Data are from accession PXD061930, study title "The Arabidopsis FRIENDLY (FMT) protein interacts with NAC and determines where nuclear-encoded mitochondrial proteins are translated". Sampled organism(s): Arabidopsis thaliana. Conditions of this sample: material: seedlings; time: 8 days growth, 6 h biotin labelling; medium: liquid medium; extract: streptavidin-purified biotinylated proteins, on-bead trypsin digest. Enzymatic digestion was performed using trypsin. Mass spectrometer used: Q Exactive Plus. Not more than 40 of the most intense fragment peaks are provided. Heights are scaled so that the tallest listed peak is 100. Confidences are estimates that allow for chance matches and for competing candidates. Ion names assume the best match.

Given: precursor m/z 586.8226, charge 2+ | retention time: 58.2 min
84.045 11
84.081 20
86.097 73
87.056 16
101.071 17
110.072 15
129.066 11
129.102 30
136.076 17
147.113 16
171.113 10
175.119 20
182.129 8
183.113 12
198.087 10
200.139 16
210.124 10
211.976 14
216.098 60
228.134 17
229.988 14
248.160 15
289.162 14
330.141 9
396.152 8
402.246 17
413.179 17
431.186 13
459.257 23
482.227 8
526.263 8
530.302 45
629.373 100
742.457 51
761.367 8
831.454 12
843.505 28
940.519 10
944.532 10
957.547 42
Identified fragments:
84.05	imm(Q-NH3)
86.10	imm(L/I)
87.06	imm(N)
101.07	imm(Q)
175.12	y1
198.09	b2-H2O
200.14	int VQ-CO
216.10	b2
228.13	int VQ
289.16	y2
330.14	b3
402.25	y3
413.18	b4-H2O
431.19	b4
526.26	b5-H2O
530.30	y4
629.37	y5
742.46	y6
843.51	y7
940.52	y8-NH3
957.55	y8
Sequence: TNNTIVQINR, probability 99%
Molecular formula: C48H85N17O17 | Calculated mass: 1171.6309 Da | Precursor mass error: -0.2 ppm | Bonds covered: 8 of 9